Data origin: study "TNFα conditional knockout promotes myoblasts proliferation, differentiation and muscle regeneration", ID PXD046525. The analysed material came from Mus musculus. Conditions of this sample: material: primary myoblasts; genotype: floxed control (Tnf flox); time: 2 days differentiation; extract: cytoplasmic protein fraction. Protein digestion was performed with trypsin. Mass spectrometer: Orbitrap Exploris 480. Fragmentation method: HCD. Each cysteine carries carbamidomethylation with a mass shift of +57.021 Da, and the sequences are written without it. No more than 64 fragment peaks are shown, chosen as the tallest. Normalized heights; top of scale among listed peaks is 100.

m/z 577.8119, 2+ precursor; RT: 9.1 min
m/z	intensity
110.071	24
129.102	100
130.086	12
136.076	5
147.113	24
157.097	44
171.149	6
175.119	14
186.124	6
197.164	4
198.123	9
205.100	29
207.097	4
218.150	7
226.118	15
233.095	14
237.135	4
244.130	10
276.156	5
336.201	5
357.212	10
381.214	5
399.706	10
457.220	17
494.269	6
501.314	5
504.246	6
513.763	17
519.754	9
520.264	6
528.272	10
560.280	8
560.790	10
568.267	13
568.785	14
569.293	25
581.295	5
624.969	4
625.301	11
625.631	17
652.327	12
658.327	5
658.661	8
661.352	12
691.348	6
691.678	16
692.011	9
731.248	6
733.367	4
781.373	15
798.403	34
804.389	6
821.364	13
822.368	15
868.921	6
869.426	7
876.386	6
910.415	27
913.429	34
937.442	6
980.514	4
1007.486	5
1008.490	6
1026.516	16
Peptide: KLDHCNIVR (prob. 0.99)
Precursor error: +5.7 ppm | Explained intensity: 30% | Cleavages seen: 6 of 8 | Order not fixed by the main ion series: N6-V8
Peak identities: 110.071: immonium H; 175.119: y1; 357.212: b3; 399.706: y6^2; 457.220: y7^2; 494.269: b4; 501.314: y4; 513.763: y8^2; 569.293: prec-NH3^2; 661.352: y5; 781.373: y6-NH3; 798.403: y6; 913.429: y7; 980.514: b8; 1008.490: y8-H2O; 1026.516: y8